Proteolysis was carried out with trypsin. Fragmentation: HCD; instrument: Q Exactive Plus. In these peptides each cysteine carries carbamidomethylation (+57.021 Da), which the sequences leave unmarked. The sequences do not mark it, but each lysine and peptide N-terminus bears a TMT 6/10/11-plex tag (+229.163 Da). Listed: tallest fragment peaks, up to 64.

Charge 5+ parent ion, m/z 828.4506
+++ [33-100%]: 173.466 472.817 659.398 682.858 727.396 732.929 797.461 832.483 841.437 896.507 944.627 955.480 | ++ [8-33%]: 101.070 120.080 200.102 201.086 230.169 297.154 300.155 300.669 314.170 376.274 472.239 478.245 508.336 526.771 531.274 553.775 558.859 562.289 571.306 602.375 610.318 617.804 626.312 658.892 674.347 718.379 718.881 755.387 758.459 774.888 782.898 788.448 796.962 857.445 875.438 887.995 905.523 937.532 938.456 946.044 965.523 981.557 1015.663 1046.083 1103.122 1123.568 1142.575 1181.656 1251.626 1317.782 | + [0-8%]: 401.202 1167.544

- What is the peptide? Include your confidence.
  1) DWPVNNPAQLAEVLSALEAVQAQFNSTAPGGKK 90%

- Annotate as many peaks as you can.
  101.070 → Q immonium
120.080 → F immonium
200.102 → int(AQ)
201.086 → int(AE)
230.169 → tag ion
297.154 → int(PAQ)
300.155 → int(AEV)
314.170 → int(LAE)
376.274 → y1+
401.202 → int(SALE)
472.817 → y5++
508.336 → y6++
531.274 → b2+
558.859 → y7++
602.375 → y8++
610.318 → b3-H2O+
659.398 → y9++
727.396 → b4+
732.929 → y10++
788.448 → y11-NH3++
796.962 → y11++
797.461 → y11++ 13C
832.483 → y12++
841.437 → b5+
887.995 → y13-NH3++
896.507 → y13++
937.532 → y14-NH3++
938.456 → b6-NH3+
944.627 → y5+
946.044 → y14++
955.480 → b6+
981.557 → y15++
1015.663 → y6+
1046.083 → y16++
1123.568 → b8+
1181.656 → y19++
1251.626 → b9+
1317.782 → y9+